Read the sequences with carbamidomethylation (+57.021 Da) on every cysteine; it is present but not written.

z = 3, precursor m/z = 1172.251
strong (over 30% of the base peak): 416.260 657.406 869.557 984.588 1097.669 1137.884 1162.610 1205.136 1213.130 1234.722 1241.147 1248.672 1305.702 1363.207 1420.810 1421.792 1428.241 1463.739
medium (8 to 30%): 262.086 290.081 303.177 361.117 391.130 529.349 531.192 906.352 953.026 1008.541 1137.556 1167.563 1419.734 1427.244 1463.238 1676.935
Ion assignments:
- internal TC, 262.086
- internal CE, 290.081
- y2, 303.177
- internal CEA, 361.117
- internal TCE, 391.130
- y3, 416.260
- y4, 529.349
- y5, 657.406
- y7, 869.557
- b8, 906.352
- y8, 984.588
- y9, 1097.669
- y18 2+, 1162.610
- y19 2+, 1213.130
- y10, 1234.722
- y20 2+, 1248.672
- y11, 1420.810
- y23 2+, 1427.244
- y13, 1676.935
Hits:
- LSTCEAEDIATYEQNLQQWHLDLVQLIQR: 99%
Monoisotopic mass: 3513.7198 Da
Explained intensity: 59%
Bonds covered: 15 of 28
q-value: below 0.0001
Source protein: Small ribosomal subunit protein mS27 (MRPS27, Q92552)
Position in protein: 364-392
Taxon: Homo sapiens
Stretches of unproven order: L1-A6, E7-D8, Y12-L16, L23-V24, Q28-R29

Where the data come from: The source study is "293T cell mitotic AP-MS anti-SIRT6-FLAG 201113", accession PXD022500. Species sampled: Homo sapiens. Sample conditions: strain: HEK293T; material: cells; treatment: paclitaxel (mitotic arrest); time: mitosis; medium: DMEM with 10% fetal bovine serum; extract: anti-FLAG immunoprecipitation, in-gel digest. Proteins were proteolysed with trypsin. Instrument and fragmentation method: Q Exactive HF, HCD.